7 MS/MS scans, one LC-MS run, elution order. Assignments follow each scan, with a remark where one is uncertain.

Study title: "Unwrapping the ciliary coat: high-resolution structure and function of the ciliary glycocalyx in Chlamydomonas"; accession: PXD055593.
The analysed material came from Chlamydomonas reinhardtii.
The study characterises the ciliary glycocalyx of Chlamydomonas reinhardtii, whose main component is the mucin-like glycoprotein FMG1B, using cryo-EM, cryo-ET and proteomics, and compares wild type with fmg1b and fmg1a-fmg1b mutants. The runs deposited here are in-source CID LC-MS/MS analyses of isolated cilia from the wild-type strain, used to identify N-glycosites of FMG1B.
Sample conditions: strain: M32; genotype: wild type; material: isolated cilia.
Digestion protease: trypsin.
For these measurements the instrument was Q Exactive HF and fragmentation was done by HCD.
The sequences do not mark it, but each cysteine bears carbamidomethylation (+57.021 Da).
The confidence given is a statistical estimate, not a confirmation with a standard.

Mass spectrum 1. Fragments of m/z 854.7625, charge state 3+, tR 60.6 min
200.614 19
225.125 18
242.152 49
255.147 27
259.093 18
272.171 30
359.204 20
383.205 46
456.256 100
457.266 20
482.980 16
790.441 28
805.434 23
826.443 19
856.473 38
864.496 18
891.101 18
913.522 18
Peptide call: IQKEELQYGVSNSNDGTNKPSPR selected as M+1, probability 55%
Precursor neutral mass: 2561.266 Da (M+1 peak)
Peak identities: b(2)-NH3+ 225.125, b(2)+ 242.152, y(2)-NH3+ 255.147, internal-EE 259.093, y(2)+ 272.171, y(3)+ 359.204, y(4)+ 456.256, y(8)+ 856.473

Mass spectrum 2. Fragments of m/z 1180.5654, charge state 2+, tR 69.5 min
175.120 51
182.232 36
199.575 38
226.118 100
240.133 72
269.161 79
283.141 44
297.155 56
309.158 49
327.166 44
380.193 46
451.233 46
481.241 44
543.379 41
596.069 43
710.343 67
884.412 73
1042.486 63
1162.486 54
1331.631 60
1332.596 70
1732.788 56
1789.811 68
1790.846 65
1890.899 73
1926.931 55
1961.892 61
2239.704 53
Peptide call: GPAATATGGGSSITSTSASSPTSYSR selected as M+1, probability 90%
Modifications: none
Theoretical neutral mass: 2358.0935 Da
Intensity explained: 60%
Precursor neutral mass: 2359.116 Da (M+1 peak)
Residues whose order the peaks leave open: G1-A3, G9-I13, T14-T16, S17-A18, P21-S25
Peak identities: y(1)+ 175.120, b(3)+ 226.118, internal-PAA 240.133, a(4)+ 269.161, b(4)+ 297.155, b(5)-H2O+ 380.193, b(6)-H2O+ 451.233, y(6)+ 710.343, y(8)+ 884.412, y(10)+ 1042.486, y(13)+ 1331.631, y(18)+ 1732.788, y(19)+ 1789.811, y(20)+ 1890.899, y(21)+ 1961.892

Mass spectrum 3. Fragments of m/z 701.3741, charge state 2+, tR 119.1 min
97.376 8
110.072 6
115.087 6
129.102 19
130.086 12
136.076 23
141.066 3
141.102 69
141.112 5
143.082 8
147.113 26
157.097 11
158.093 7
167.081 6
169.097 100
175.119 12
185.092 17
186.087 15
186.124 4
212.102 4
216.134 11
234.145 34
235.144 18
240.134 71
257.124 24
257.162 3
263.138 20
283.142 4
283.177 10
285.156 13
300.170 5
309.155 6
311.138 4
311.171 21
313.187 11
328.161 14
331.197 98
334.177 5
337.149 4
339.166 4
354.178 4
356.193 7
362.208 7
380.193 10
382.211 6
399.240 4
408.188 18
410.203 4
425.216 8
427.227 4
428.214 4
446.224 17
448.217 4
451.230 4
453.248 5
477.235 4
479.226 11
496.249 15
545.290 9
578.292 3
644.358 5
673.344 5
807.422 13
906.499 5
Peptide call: PAAANAVYVVDPSK, probability 99%
Modifications: none
Theoretical neutral mass: 1400.7300 Da
Intensity explained: 87%
Precursor neutral mass: 1400.734 Da
Residues whose order the peaks leave open: P1-A2
Peak identities: internal-AA-CO 115.087, y(1)-H2O+ 129.102, y(1)-NH3+ 130.086, imm Y 136.076, a(2)+ 141.102, internal-AA 143.082, y(1)+ 147.113, internal-PS-CO 157.097, internal-AN-CO 158.093, internal-PS-H2O 167.081, b(2)+ 169.097, internal-PS 185.092, internal-AN 186.087, y(2)-H2O+ 216.134, y(2)+ 234.145, internal-VY-CO 235.144, b(3)+ 240.134, internal-AAN 257.124, internal-VY 263.138, a(4)+ 283.177, internal-NAV 285.156, b(4)+ 311.171, y(3)-H2O+ 313.187, internal-AAAN 328.161, y(3)+ 331.197, internal-AVY 334.177, internal-ANAV 356.193, internal-VYV 362.208, b(5)-NH3+ 408.188, b(5)+ 425.216, y(4)-H2O+ 428.214, y(4)+ 446.224, internal-NAVY 448.217, internal-YVVD 477.235, b(6)-NH3+ 479.226, b(6)+ 496.249, y(5)+ 545.290, b(7)-NH3+ 578.292, y(6)+ 644.358, y(7)+ 807.422, y(8)+ 906.499

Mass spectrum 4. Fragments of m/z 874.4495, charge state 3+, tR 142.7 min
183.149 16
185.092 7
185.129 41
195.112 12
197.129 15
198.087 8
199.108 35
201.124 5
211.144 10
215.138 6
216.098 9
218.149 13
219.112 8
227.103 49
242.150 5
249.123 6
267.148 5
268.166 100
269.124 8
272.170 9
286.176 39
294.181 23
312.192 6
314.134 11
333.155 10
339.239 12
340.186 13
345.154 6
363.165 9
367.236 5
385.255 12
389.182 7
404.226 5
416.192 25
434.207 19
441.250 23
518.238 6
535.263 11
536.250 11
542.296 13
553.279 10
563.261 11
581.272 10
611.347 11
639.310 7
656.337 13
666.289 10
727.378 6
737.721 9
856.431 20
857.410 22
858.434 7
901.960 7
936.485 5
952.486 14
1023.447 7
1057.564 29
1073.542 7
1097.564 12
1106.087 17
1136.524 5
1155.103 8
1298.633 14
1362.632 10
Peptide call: PESPPPLTSTYTIFHGERPELPR, probability 90%
Modifications: none
Theoretical neutral mass: 2620.3286 Da
Intensity explained: 29%
Precursor neutral mass: 2620.327 Da
Residues whose order the peaks leave open: P1-E2, P6-L7, T10-R18, P19-E20, P22-R23
Peak identities: a(2)+ 199.108, b(2)+ 227.103, y(2)+ 272.170, internal-PLT-H2O 294.181, internal-PLT 312.192, b(3)+ 314.134, internal-PEL 340.186, y(3)+ 385.255, y(5)+ 611.347, y(14)++ 858.434, y(15)++ 901.960, y(8)-NH3+ 936.485, y(16)++ 952.486, y(18)++ 1057.564, y(9)-NH3+ 1073.542, y(19)-NH3++ 1097.564, y(19)++ 1106.087

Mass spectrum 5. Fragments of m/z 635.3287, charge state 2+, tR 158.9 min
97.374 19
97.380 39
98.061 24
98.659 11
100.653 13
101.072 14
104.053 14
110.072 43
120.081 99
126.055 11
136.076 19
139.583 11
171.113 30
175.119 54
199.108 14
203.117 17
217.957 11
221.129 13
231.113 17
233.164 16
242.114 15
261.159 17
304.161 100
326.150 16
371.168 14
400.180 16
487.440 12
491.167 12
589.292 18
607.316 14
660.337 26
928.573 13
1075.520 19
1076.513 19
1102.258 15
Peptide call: PPTSNIALGDER, probability 80%
Precursor neutral mass: 1268.643 Da
Peak identities: y(1)+ 175.119, y(2)+ 304.161, internal-PTSN 400.180, y(5)+ 589.292, y(6)+ 660.337, y(10)+ 1075.520

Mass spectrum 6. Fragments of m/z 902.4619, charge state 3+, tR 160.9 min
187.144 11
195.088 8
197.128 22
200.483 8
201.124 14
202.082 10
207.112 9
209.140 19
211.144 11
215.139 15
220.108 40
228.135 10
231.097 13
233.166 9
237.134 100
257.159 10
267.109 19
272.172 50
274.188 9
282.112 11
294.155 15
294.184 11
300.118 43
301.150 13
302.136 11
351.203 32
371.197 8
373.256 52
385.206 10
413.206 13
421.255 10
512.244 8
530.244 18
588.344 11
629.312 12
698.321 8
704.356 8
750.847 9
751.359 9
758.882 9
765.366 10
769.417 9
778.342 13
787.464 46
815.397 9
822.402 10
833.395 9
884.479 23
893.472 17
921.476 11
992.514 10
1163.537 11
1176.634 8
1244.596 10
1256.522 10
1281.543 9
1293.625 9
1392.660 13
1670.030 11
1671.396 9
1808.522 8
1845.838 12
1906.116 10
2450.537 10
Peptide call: VHGSYYALAGGSVHEALVDLTGGVGFK selected as M+1, probability 85%
Modifications: none
Theoretical neutral mass: 2703.3657 Da
Intensity explained: 25%
Precursor neutral mass: 2704.364 Da (M+1 peak)
Residues whose order the peaks leave open: V1-H2, S4-A7, L8-S12, V13-V18, D19-V24, F26-K27
Peak identities: internal-GGS 202.082, a(2)+ 209.140, b(2)+ 237.134, b(3)+ 294.155, y(2)+ 294.184, internal-GGSV 301.150, y(3)+ 351.203, b(7)+ 778.342, y(9)+ 893.472, b(12)+ 1163.537, b(13)-H2O+ 1244.596

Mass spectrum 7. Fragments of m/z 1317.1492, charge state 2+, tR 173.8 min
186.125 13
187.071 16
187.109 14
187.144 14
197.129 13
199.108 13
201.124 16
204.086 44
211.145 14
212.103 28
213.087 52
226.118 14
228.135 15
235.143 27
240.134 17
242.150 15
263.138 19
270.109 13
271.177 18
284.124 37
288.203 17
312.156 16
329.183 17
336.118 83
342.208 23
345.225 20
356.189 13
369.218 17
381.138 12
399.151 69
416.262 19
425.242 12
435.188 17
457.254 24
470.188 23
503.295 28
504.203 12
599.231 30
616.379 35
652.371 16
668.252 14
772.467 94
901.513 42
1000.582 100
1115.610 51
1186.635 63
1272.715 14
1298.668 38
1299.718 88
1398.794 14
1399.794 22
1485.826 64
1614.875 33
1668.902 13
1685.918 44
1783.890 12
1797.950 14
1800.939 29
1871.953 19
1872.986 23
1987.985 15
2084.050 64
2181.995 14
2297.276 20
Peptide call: GDYVNPDADAESVLADVEGVLSQLR selected as M+1, probability 95%; GDYVN(deam)PDADAESVLADVEGVLSQLR, probability 5%
Modifications: none
Theoretical neutral mass: 2631.2664 Da
Intensity explained: 73%
Precursor neutral mass: 2632.284 Da (M+1 peak)
Residues whose order the peaks leave open: G1-Y3, P6-D7, G19-V20, L24-R25
Peak identities (best match): internal-DA 187.071, internal-SV 187.109, internal-LS 201.124, internal-NP 212.103, internal-PD 213.087, internal-YV-CO 235.143, internal-QL 242.150, internal-YV 263.138, y(2)-NH3+ 271.177, internal-PDA 284.124, y(2)+ 288.203, internal-LSQ 329.183, b(3)+ 336.118, internal-PDAD 399.151, y(3)+ 416.262, b(4)+ 435.188, internal-PDADA 470.188, y(4)+ 503.295, internal-PDADAE 599.231, y(5)+ 616.379, y(7)+ 772.467, y(8)+ 901.513, y(9)+ 1000.582, y(10)+ 1115.610, y(11)+ 1186.635, y(12)+ 1299.718, y(13)+ 1398.794, y(13)+ iso1 1399.794, y(14)+ 1485.826, y(15)+ 1614.875, y(16)-NH3+ 1668.902, y(16)+ 1685.918, y(17)-NH3+ 1783.890, y(17)+ 1800.939, y(18)+ 1871.953, y(20)+ 2084.050